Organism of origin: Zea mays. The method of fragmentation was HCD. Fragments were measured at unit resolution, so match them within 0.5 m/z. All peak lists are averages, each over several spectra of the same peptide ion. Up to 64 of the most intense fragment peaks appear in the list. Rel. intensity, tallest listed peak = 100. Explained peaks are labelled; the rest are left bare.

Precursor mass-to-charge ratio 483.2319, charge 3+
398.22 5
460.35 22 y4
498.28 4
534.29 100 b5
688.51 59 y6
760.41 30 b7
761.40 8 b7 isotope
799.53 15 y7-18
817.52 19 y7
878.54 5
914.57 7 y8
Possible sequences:
  HHSGDPEIDEALK, 90%
Modifications: none
Molecular formula: C61H94N18O23
Residues whose order the peaks leave open: H1-D5, I8-D9, E10-K13